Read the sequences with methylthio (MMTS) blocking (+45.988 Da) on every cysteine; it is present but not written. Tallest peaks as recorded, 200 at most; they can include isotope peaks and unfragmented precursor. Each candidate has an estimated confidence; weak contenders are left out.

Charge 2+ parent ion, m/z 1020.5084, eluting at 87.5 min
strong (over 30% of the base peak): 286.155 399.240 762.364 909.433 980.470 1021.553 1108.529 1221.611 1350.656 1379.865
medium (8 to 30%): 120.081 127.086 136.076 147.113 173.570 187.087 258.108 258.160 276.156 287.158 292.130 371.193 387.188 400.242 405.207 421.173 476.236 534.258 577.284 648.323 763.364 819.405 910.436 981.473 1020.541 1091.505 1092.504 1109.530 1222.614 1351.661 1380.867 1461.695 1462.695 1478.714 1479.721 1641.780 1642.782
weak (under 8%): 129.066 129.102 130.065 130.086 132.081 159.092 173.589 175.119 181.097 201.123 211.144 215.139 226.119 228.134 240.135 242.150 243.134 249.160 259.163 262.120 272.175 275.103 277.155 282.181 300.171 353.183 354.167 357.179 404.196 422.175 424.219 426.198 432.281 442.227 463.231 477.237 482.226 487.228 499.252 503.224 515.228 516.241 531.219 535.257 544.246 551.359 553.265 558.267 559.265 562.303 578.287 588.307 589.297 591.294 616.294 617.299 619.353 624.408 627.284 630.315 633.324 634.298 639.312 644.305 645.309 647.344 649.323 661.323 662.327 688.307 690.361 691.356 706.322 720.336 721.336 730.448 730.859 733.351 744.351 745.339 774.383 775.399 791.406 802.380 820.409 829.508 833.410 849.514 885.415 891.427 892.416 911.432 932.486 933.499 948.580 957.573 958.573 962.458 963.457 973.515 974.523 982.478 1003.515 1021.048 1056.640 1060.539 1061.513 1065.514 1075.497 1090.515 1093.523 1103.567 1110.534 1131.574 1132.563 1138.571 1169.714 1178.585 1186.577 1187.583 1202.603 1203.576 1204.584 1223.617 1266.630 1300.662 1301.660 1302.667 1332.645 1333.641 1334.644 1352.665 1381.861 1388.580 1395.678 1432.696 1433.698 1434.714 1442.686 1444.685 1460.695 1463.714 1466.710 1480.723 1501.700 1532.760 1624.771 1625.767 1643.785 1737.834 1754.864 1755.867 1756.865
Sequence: VWLYQELQAFNATAEEK
P(correct): 0.99
Mods: none | Monoisotopic mass: 2039.0000 Da | Precursor mass error: +1.1 ppm | Cleavages seen: 14 of 16 | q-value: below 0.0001 | From protein: Secretoglobin family 2B member 20 (Scgb2b20, Q9JI02)
Peak annotations:
m/z 286.16: b2
m/z 980.47: y9
m/z 399.24: b3
m/z 909.43: y8
m/z 1108.53: y10
m/z 1221.61: y11
m/z 1350.66: y12
m/z 762.36: y7
m/z 577.28: y5
m/z 258.16: a2
m/z 981.47: y9 iso1
m/z 1222.61: y11 iso1
m/z 1091.51: y10-NH3
m/z 1109.53: y10 iso1
m/z 1641.78: y14
m/z 1351.66: y12 iso1
m/z 476.24: y4
m/z 648.32: y6
m/z 1478.71: y13
m/z 1642.78: y14 iso1
m/z 910.44: y8 iso1
m/z 1479.72: y13 iso1
m/z 1461.70: y13-NH3
m/z 136.08: imm. Y
m/z 287.16: b2 iso1
m/z 421.17: internal YQE
m/z 292.13: internal YQ
m/z 763.36: y7 iso1
m/z 1092.50: y10-NH3 iso1
m/z 534.26: internal LYQE
m/z 819.41: b6
m/z 258.11: internal QE
m/z 1462.70: y13-NH3 iso1
m/z 371.19: internal QEL
m/z 120.08: imm. F
m/z 400.24: b3 iso1
m/z 387.19: y3-H2O
m/z 276.16: y2
m/z 147.11: y1
m/z 159.09: imm. W
m/z 300.17: internal WL
m/z 1643.79: y14 iso2
m/z 1754.86: y15
m/z 1223.62: y11 iso2
m/z 272.18: internal WL-CO
m/z 1755.87: y15 iso1
m/z 1090.52: y10-H2O
m/z 249.16: internal LY-CO
m/z 1332.65: y12-H2O
m/z 1352.67: y12 iso2
m/z 277.16: internal LY
m/z 129.10: y1-H2O
m/z 1110.53: y10 iso2
m/z 932.49: b7
m/z 1333.64: y12-H2O iso1
m/z 820.41: b6 iso1
m/z 578.29: y5 iso1
m/z 745.34: y7-NH3
m/z 477.24: y4 iso1
m/z 591.29: internal WLYQ
m/z 649.32: y6 iso1
m/z 562.30: b4
m/z 911.43: y8 iso2
m/z 982.48: y9 iso2
m/z 1480.72: y13 iso2
m/z 242.15: internal LQ
m/z 962.46: y9-H2O
m/z 353.18: internal QEL-H2O
m/z 744.35: y7-H2O
m/z 1060.54: b8
m/z 891.43: y8-H2O
m/z 1334.64: y12-H2O iso2
m/z 1460.70: y13-H2O
m/z 262.12: internal FN
m/z 499.25: internal QELQ
m/z 130.09: y1-NH3
m/z 963.46: y9-H2O iso1
m/z 690.36: b5
m/z 482.23: y9-NH3 2+
m/z 791.41: a6
m/z 730.86: y13-H2O 2+
m/z 243.13: internal EL
m/z 259.16: a2 iso1
m/z 404.20: internal AFNA
m/z 442.23: internal ELQA
m/z 535.26: internal LYQE iso1
m/z 422.18: internal YQE iso1
m/z 802.38: b6-NH3
m/z 1756.87: y15 iso2
m/z 630.32: y6-H2O
m/z 1737.83: y15-NH3
m/z 215.14: internal EL-CO

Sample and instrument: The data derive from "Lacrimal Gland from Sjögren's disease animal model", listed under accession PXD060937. Sample species: Mus musculus. The sample: material: lacrimal gland; strain: BALB/c; health: healthy control; time: 38 weeks of age; extract: urea lysate, S-Trap tryptic digest. Protein digestion was performed with trypsin. The mass spectrometer used was Orbitrap Fusion ETD, with HCD as the fragmentation method.